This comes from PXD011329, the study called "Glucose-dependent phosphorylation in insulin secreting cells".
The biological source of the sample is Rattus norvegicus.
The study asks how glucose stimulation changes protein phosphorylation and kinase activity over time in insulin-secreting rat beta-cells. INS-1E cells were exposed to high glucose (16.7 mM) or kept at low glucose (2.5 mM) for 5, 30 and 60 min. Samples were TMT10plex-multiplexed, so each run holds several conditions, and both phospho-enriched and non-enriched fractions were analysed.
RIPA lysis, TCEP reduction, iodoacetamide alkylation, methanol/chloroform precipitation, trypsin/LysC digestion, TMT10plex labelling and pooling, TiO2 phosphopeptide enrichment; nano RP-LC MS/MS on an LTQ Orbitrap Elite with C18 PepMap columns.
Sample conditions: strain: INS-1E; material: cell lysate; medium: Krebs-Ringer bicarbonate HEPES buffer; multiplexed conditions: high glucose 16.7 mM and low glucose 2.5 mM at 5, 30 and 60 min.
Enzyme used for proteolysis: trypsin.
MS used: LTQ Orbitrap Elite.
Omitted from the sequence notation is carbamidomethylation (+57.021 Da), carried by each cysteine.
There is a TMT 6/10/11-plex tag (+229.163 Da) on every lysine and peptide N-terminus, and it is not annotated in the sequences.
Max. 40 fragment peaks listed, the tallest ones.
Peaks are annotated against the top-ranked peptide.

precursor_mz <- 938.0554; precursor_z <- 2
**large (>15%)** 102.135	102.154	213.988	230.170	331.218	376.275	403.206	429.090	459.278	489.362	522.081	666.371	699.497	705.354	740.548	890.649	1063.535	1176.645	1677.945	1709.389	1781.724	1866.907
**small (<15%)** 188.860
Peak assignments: {"y(1) +K": 376.28, "y(2) +L": 489.36, "y(4) +PI": 699.50, "b(1) +T": 331.22, "b(2) +Q": 459.28, "b(4) +MD": 705.35, "b(8)": 1063.54, "tag ion": 230.17}
Call: TQMDGTSLLPILK
Match confidence: 0.99
PTMs: only the fixed ones
Formula: C78[13C]8H149N17[15N]2O24S
Monoisotopic mass: 1874.0953 Da
Mass error: +0.5 ppm
Matched intensity: 55%
Bond coverage: 7 of 12
From protein: N-acetylglucosamine-6-sulfatase (Gns, Q32KJ5)
Protein's organism: Rattus norvegicus